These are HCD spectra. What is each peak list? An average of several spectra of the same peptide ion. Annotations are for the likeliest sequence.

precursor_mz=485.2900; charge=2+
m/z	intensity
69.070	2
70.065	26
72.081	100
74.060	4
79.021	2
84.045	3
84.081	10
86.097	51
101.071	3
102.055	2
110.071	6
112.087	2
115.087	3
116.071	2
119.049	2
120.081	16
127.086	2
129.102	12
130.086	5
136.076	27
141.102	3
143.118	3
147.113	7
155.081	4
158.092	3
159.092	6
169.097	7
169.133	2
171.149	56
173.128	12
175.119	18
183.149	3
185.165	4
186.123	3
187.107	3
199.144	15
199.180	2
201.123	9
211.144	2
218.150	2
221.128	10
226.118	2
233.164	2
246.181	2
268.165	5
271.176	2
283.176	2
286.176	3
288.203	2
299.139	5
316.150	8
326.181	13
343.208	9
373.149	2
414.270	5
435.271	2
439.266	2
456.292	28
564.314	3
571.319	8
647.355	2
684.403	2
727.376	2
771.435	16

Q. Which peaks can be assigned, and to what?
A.
175.12,y1+ +R
343.21,y3+ +PA
456.29,y4+ +L
571.32,y5+ +D
684.40,y6+ +L
771.44,y7+ +S
199.14,b2+ +VV
286.18,b3+ +S
158.09,y1-NH3+
326.18,y3-NH3+
439.27,y4-NH3+
268.17,b3-H2O+
171.15,a2+
141.10,int. PA-CO
169.10,int. PA
173.13,int. SL-CO
183.15,int. LP-CO
187.11,int. VS
201.12,int. SL
211.14,int. LP
316.15,int. SLD
70.07,immonium P
72.08,immonium V
86.10,immonium L/I
112.09,immonium R-NH3

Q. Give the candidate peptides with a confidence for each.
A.
#1 VVSLDLPAR 0.99

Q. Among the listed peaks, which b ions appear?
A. b2 and b3.

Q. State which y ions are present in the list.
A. y1, y3, y4, y5, y6 and y7.

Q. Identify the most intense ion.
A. m/z 72.081: immonium V, the immonium ion of valine.